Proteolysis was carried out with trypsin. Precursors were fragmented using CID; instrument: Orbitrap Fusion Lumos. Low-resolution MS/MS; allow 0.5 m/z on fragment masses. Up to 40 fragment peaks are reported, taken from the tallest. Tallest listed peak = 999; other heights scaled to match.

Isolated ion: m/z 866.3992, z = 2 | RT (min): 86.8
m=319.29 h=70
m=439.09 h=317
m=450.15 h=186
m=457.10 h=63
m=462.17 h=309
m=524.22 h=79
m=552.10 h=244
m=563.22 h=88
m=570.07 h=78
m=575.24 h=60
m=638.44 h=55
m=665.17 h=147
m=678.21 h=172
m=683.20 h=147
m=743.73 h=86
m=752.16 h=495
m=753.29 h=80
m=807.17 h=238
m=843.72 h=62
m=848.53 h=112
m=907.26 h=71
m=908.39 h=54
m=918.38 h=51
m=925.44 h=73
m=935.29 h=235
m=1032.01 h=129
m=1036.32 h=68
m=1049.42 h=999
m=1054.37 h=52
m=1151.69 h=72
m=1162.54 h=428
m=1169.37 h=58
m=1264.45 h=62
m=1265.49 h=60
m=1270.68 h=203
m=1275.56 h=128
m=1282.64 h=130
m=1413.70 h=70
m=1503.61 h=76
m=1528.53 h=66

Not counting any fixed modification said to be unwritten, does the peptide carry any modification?
Yes. Reportable: N-ethylmaleimide on C3.

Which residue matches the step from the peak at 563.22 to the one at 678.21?
The spacing of 114.99 matches aspartate (D), whose residue mass is 115.03.

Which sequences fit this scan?
EVC(+125.05)LLNQEDIMDGK 0.99

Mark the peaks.
y9 at 1049.42 | y12++ at 752.16 | y10 at 1162.54 | b3-H2O at 439.09 | b4-H2O at 552.10 | y7 at 807.17 | y8 at 935.29 | y4 at 450.15 | y6 at 678.21 | b5-H2O at 665.17 | b5 at 683.20 | b10 at 1282.64 | y11 at 1275.56 | y5 at 563.22 | b4 at 570.07 | y12 at 1503.61 | b7 at 925.44 | b7-H2O at 907.26 | b11 at 1413.70 | y3 at 319.29 | b8-H2O at 1036.32 | b12 at 1528.53 | b3 at 457.10 | b10-H2O at 1264.45 | b9 at 1169.37 | y11++ at 638.44 | b8 at 1054.37 | y8-NH3 at 918.38

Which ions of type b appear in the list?
b3, b4, b5, b7, b8, b9, b10, b11 and b12.

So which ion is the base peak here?
The m/z 1049.42 peak is y9, meaning the last 9 residues (NQEDIMDGK), charge 1+.

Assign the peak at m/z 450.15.
That's y4 at m/z 450.15, in other words the last 4 residues (MDGK), charge 1+.

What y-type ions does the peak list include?
y3, y4, y5, y6, y7, y8, y9, y10, y11 and y12.